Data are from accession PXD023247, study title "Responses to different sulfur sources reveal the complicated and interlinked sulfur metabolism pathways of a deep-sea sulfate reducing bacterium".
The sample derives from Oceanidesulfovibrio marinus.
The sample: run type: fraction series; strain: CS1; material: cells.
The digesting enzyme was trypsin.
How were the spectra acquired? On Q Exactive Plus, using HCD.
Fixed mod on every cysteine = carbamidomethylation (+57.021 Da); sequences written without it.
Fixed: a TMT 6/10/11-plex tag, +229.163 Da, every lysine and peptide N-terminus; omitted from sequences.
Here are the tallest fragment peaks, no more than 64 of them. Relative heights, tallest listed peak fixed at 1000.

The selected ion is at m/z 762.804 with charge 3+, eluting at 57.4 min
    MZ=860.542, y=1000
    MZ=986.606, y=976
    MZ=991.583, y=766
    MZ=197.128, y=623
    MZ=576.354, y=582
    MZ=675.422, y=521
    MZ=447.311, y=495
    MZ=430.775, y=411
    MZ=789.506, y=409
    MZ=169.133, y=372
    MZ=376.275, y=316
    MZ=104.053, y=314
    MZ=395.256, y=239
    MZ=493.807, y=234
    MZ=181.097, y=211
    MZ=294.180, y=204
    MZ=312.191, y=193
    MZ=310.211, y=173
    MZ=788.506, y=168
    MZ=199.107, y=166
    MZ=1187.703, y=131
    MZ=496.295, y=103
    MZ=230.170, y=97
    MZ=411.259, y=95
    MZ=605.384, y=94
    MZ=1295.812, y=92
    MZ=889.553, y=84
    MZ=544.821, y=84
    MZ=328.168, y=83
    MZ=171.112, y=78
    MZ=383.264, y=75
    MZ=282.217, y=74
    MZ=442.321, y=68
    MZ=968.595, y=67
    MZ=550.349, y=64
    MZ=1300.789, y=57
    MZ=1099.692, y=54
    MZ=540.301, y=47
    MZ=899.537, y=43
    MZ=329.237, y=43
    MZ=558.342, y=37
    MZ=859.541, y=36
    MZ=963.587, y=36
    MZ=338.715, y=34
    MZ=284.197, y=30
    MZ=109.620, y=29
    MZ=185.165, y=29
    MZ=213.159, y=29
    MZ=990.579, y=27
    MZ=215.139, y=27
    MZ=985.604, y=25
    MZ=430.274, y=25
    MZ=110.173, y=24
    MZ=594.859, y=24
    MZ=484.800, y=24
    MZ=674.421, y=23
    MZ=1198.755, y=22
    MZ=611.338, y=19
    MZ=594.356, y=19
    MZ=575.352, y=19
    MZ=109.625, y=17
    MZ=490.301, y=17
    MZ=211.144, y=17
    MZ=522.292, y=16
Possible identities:
1. VLYALAMPVIPTLVEAK (confident)
Mods: only the fixed ones | Formula: C103[13C]8H186N20[15N]2O26S | Calculated mass: 2285.3838 Da | Intensity explained: 87% | Precursor neutral mass: 2285.390 Da
Peak labels: [(104.053, "M immonium"), (169.133, "internal PV-CO"), (171.112, "internal PT-CO"), (181.097, "internal PT-H2O"), (185.165, "internal VI-CO"), (197.128, "internal PV"), (199.107, "internal PT"), (211.144, "internal IP"), (213.159, "internal VI"), (215.139, "internal TL"), (230.170, "intact tag"), (294.180, "internal IPT-H2O"), (310.211, "internal PVI"), (312.191, "internal IPT"), (328.168, "internal MPV"), (329.237, "b1"), (376.275, "y1"), (411.259, "internal VIPT"), (442.321, "b2"), (447.311, "y2"), (484.800, "y7-H2O 2+"), (493.807, "y7 2+"), (540.301, "internal PTLVE"), (550.349, "y8 2+"), (558.342, "y3-H2O"), (576.354, "y3"), (605.384, "b3"), (611.338, "internal PTLVEA"), (675.422, "y4"), (788.506, "y5"), (789.506, "b5"), (860.542, "b6"), (889.553, "y6"), (963.587, "a7"), (968.595, "y7-H2O"), (986.606, "y7"), (991.583, "b7"), (1099.692, "y8"), (1187.703, "b9"), (1198.755, "y9"), (1295.812, "y10"), (1300.789, "b10")]